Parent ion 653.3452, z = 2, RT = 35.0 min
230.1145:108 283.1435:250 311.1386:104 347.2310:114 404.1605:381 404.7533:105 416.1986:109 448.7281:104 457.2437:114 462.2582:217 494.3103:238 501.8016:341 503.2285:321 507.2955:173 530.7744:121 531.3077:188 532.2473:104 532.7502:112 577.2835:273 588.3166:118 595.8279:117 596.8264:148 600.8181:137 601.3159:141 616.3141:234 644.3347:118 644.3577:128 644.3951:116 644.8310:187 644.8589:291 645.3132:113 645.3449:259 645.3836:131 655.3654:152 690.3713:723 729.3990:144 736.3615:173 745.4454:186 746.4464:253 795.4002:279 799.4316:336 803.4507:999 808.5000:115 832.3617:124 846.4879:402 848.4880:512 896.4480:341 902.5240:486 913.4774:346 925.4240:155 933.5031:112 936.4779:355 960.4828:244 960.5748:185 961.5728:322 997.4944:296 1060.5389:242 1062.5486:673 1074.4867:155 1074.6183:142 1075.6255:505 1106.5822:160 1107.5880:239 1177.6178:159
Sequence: DKC(+57.02)VIIDDSIK [99%]
Molecular formula: C55H96N14O20S; Calculated mass: 1304.6646 Da; Precursor error: +8.6 ppm; Intensity explained: 34%; Bonds covered: 8 of 10; Observed mass: 1304.676 Da; Order taken from the database: S9-K11
Peak identities:
347.2310 → y3 +SIK
462.2582 → y4 +D
577.2835 → y5 +D
690.3713 → y6 +I
803.4507 → y7 +I
902.5240 → y8 +V
1062.5486 → y9 +C(+57.02)
595.8279 → y10++ +K
404.1605 → b3 +DKC(+57.02)
503.2285 → b4 +V
616.3141 → b5 +I
729.3990 → b6 +I
588.3166 → a5
644.3347 → p-H2O++
644.8310 → p-NH3++

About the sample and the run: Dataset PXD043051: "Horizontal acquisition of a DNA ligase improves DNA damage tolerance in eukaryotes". The specimen is from Adineta vaga. Experimental condition: material: whole animal soluble protein extract. Protein digestion was performed with trypsin. Acquisition was done on timsTOF Pro.